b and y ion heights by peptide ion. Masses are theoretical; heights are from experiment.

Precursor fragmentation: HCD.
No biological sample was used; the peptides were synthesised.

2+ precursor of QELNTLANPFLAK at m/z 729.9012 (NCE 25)
147.113 10 y1
218.150 24 y2
258.108 49 b2
331.234 11 y3
371.193 28 b3
478.302 3 y4
485.235 8 b4
487.787 1 y9^2
544.809 3 y10^2
575.355 48 y5
586.283 7 b5
601.351 3 y11^2
689.398 44 y6
699.367 6 b6
760.435 100 y7
770.404 3 b7
873.519 56 y8
884.447 4 b8
974.567 42 y9
1088.610 46 y10
1201.694 40 y11
1241.652 2 b11
1330.737 3 y12

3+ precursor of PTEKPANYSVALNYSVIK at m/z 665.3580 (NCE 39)
147.113 82 y1
199.108 57 b2
260.197 100 y2
277.153 5 b5^2
328.150 50 b3
359.265 40 y3
369.693 9 b7^2
446.297 84 y4
451.224 16 b8^2
456.245 54 b4
494.740 26 b9^2
544.275 14 b10^2
579.793 6 b11^2
609.361 58 y5
624.335 33 b6
636.335 4 b12^2
693.357 18 b13^2
723.404 91 y6
738.378 33 b7
836.488 58 y7
901.441 15 b8
907.525 98 y8
988.473 28 b9
1006.593 29 y9
1087.542 9 b10
1093.625 26 y10
1158.579 9 b11
1256.688 5 y11

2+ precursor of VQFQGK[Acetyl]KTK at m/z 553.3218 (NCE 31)
147.113 6 y1
228.134 57 b2
248.160 6 y2
366.224 2 y6^2
375.203 6 b3
376.255 7 y3
439.758 19 y7^2
503.261 6 b4
503.788 19 y8^2
546.361 3 y4
603.382 26 y5
731.441 17 y6
878.509 100 y7
959.531 2 b8
1006.568 4 y8

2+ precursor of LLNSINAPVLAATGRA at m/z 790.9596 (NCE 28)
227.175 14 b2
341.218 12 b3
428.250 23 b4
475.262 15 y5
541.334 6 b5
546.299 18 y6
655.377 6 b6
659.383 14 y7
677.875 7 y14^2
726.414 14 b7
734.418 2 y15^2
746.436 9 b15^2
855.505 100 y9
926.542 34 y10
1040.585 96 y11
1106.657 2 b11
1153.669 15 y12
1240.701 12 y13
1354.744 11 y14

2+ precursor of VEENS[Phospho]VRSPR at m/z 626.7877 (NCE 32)
175.119 95 y1
229.118 86 b2
272.172 87 y2
307.690 92 y5^2
358.161 28 b3
359.204 100 y3
512.732 30 y8^2
515.305 26 y4
614.373 72 y5
981.404 32 b8

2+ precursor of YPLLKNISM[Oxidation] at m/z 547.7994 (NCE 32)
166.053 93 y1
253.085 48 y2
261.123 32 b2
366.169 3 y3
374.207 15 b3
417.741 2 y7^2
466.268 100 y8^2
480.212 7 y4
487.292 6 b4
608.307 39 y5
615.386 4 b5
721.391 70 y6
729.429 7 b6
834.475 59 y7
842.513 13 b7
929.545 10 b8
931.528 23 y8

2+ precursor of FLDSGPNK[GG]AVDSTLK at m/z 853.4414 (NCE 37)
147.113 64 y1
260.197 65 y2
261.160 67 b2
361.245 18 y3
376.187 44 b3
448.277 68 y4
563.304 72 y5
593.825 49 y10^2
662.372 58 y6
733.409 100 y7
975.547 41 y8
1089.590 25 y9
1186.643 33 y10
1243.664 24 y11

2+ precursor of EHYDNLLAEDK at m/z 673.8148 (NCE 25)
147.113 13 y1
262.140 37 y2
267.109 100 b2
391.182 17 y3
430.172 23 b3
462.219 41 y4
545.199 6 b4
575.304 19 y5
609.293 50 y10^2
659.242 4 b5
688.388 9 y6
772.326 9 b6
802.430 15 y7
885.410 11 b7
917.457 35 y8
956.447 8 b8
1080.521 93 y9
1085.490 8 b9
1200.517 5 b10